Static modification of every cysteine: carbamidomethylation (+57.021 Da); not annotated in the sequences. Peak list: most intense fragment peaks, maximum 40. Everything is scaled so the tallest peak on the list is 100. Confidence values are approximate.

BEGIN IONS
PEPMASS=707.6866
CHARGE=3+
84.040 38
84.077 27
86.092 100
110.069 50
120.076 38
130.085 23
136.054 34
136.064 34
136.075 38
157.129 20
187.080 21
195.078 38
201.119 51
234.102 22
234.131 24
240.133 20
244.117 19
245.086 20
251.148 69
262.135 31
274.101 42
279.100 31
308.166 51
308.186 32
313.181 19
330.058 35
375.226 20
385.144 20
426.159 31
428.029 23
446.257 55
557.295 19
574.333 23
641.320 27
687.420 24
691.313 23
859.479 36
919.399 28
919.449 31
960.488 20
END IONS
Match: LHGWFYDIETGDIQALDK
Certainty: 0.90
Mass error: +7.8 ppm
Cleavages seen: 8 of 17
Order taken from the database: L1-H2, W4-F5, Y6-D7, I8-E9, T10-Q14, D17-K18
Ions assigned:
251.148 b2+
446.257 y4+
308.166 b3+
110.069 imm H
274.101 internal-TGD
136.075 imm Y
262.135 y2+
426.159 internal-FYD
919.399 b7+
641.320 b5+
130.085 y1-NH3+
375.226 y3+
960.488 y9+
313.181 internal-IQA
557.295 y5-NH3+

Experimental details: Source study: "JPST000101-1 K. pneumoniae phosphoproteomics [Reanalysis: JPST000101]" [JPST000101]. Species of origin: Klebsiella pneumoniae. Sample details: extract: phosphopeptide enrichment. The enzyme used for digestion was trypsin. Measured on TripleTOF 5600.